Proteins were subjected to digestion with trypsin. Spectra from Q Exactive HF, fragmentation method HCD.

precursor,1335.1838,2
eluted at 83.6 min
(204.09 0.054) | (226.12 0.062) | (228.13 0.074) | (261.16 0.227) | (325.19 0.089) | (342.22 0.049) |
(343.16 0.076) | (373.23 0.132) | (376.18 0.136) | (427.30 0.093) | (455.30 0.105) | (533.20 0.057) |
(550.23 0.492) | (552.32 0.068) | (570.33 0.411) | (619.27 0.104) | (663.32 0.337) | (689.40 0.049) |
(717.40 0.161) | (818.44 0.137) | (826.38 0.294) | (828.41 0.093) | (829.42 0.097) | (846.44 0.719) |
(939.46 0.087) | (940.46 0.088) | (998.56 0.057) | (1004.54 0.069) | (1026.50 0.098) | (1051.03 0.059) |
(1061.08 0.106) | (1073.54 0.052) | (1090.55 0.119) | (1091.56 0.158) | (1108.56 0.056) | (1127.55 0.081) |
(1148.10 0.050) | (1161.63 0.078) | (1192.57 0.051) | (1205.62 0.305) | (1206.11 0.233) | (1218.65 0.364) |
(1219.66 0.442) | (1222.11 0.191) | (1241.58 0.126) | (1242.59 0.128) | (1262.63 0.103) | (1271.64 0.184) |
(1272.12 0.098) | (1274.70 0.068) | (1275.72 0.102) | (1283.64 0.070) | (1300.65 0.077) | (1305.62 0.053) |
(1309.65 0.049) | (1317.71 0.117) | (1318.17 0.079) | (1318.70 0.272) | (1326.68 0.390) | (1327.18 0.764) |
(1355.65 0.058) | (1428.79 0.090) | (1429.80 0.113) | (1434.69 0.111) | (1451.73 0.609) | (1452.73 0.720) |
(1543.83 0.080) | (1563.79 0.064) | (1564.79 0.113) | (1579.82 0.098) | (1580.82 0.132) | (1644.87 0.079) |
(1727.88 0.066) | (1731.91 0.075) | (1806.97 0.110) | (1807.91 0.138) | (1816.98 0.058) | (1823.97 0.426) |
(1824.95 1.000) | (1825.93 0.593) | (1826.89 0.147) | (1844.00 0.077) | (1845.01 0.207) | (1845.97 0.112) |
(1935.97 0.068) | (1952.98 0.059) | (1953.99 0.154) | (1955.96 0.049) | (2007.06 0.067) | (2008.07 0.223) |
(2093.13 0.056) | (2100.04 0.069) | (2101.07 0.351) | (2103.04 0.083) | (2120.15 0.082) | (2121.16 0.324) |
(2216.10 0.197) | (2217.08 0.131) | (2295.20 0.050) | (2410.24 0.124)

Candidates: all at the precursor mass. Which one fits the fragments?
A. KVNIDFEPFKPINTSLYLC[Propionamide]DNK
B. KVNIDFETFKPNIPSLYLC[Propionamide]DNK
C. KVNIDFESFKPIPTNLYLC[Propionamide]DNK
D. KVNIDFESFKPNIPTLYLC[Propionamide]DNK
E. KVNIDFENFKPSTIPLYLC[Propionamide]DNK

Candidate A: KVNIDFEPFKPINTSLYLC[Propionamide]DNK.

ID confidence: highly likely
Peaks accounted for:
ion	m/z
y2	261.16
b3-NH3	325.19
b3	342.22
internal NID	343.16
y3	376.18
a4	427.30
b4	455.30
y4-NH3	533.20
y4	550.23
b5-H2O	552.32
b5	570.33
y5	663.32
a6	689.40
b6	717.40
a7	818.44
y6	826.38
b7-NH3	829.42
b7	846.44
y7	939.46
y7 isotope	940.46
y8	1026.50
b9-NH3	1073.54
b9	1090.55
b9 isotope	1091.56
y9	1127.55
b10	1218.65
b10 isotope	1219.66
y10	1241.58
y10 isotope	1242.59
y21-NH3^2	1262.63
prec-NH3^2	1326.68
prec-NH3^2 isotope	1327.18
b12	1428.79
b12 isotope	1429.80
y12-NH3	1434.69
y12	1451.73
y12 isotope	1452.73
y13	1579.82
y13 isotope	1580.82
b16	1844.00
y16-NH3	1935.97
y16	1952.98
b17	2007.06
y17	2100.04
b18	2120.15